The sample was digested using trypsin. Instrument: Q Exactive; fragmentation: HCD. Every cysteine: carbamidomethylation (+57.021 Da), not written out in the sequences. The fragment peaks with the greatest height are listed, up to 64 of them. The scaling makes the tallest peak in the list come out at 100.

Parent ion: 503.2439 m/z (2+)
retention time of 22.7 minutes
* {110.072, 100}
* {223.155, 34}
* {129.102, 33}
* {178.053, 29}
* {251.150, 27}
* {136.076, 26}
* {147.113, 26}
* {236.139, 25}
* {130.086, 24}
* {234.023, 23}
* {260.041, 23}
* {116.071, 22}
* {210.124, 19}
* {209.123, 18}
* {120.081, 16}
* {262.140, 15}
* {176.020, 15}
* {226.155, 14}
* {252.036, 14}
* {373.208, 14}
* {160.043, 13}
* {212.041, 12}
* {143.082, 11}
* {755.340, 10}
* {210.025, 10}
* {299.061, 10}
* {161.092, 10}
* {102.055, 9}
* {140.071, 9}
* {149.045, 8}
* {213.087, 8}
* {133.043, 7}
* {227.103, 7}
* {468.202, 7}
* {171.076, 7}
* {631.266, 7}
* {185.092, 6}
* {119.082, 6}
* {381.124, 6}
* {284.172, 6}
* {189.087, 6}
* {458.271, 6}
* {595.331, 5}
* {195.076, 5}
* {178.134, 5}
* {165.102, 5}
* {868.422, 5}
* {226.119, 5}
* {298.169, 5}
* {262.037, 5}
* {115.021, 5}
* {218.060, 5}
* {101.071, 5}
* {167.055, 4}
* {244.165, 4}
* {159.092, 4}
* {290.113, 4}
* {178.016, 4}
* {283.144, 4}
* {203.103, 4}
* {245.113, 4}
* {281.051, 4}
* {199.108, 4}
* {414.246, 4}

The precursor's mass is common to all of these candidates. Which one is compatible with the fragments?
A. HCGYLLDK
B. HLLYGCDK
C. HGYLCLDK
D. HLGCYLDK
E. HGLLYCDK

Selected: D, HLGCYLDK.

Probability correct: 99%
Peaks accounted for:
ion	m/z
imm(H)	110.072
y1-H2O	129.102
y1-NH3	130.086
imm(C(cam))	133.043
imm(Y)	136.076
y1	147.113
a2	223.155
y2-NH3	245.113
b2	251.150
y2	262.140
internal-GCY	381.124
b4	468.202
b5	631.266
y6	755.340
y7	868.422